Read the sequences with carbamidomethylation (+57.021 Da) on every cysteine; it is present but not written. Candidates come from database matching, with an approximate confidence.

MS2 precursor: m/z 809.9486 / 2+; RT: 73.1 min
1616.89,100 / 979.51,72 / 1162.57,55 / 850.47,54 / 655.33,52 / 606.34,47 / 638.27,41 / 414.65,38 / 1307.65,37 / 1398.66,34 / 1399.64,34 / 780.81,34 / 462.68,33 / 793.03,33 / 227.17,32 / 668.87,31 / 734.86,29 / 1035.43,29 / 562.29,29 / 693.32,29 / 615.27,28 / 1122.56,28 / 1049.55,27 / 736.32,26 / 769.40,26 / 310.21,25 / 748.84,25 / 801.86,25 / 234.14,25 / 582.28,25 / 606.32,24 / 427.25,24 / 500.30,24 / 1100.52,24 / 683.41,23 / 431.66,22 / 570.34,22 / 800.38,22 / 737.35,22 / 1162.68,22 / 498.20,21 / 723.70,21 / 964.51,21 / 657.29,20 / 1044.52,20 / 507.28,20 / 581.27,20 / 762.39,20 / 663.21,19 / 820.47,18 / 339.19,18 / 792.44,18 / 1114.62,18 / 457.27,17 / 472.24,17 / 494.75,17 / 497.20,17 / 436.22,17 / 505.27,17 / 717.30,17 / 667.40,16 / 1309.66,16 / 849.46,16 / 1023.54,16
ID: TLLELAEGSVVTTASK
Assignment confidence: 0.90
Theoretical neutral mass: 1617.8825 Da | Matched intensity: 12% | Cleavages seen: 7 of 15 | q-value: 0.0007 | Observed mass: 1617.883 Da | Order not shown by the fragments: T1-E4, A6-E7, S9-V10, T12-A14, S15-K16
Peak annotations: 234.14 [y2] | 310.21 [b3-H2O] | 457.27 [b4] | 507.28 [y5] | 570.34 [b5] | 606.34 [y6] | 792.44 [y8] | 849.46 [y9] | 1049.55 [y11]

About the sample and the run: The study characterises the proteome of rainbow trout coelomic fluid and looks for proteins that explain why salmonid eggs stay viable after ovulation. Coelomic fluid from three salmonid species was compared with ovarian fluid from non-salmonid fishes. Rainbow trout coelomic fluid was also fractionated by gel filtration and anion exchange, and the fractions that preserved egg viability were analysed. Digestion of the proteins employed trypsin. Data were collected on timsTOF Pro.